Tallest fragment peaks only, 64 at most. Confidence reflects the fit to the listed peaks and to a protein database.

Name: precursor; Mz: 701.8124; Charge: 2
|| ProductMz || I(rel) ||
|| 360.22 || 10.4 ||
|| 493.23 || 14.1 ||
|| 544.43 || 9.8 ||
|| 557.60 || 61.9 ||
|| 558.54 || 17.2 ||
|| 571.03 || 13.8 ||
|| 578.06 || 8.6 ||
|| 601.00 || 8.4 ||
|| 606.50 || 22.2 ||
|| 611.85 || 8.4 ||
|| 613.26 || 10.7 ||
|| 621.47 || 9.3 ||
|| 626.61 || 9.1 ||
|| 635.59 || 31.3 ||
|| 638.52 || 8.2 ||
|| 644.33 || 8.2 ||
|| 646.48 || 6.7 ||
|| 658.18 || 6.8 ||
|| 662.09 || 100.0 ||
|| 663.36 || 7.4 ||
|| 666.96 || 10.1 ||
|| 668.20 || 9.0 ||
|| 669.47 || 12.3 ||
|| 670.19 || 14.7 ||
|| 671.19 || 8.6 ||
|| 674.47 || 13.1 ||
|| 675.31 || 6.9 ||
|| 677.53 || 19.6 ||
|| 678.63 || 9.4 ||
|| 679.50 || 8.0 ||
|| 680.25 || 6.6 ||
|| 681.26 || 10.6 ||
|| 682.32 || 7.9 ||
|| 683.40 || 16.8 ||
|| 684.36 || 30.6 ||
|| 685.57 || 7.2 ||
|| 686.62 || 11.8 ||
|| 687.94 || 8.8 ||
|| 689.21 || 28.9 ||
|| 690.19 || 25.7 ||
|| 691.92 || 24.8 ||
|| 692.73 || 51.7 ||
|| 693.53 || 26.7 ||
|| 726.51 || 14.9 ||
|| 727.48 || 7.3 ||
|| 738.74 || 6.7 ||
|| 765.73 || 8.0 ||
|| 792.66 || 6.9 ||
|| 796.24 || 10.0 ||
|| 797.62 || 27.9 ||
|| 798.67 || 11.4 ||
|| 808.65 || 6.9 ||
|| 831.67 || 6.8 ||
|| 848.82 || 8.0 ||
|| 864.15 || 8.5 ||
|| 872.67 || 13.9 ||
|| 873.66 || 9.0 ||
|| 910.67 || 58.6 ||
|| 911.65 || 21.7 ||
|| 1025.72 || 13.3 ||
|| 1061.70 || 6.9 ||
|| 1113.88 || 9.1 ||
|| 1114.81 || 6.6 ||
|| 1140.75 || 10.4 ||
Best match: M(+15.99)HTLNLAIDDED
P(correct): 0.99
Calculated mass: 1401.6082 Da; Mass error: +1.5 ppm; Intensity explained: 31%; Neutral mass: 1401.610 Da; Stretches of unproven order: M1-L6
Explained peaks: {"y4": 493.23, "y5": 606.50, "y6": 677.53, "b6": 726.51, "b7": 797.62, "b8": 910.67, "b9": 1025.72, "b10": 1140.75, "b11^2": 635.59, "parent-18^2": 692.73, "y6+i": 678.63, "b6+i": 727.48, "b7+i": 798.67, "b8+i": 911.65}

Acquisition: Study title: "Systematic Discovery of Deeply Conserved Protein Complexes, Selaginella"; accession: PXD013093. The specimen is from Selaginella moellendorffii. The sample: run type: fraction series; material: green tissue; extract: native protein extract, size exclusion chromatography; fraction: SEC fraction 20. Protease: trypsin. Instrument = Orbitrap Fusion Lumos. Expect fragment mass errors of up to 0.5 m/z.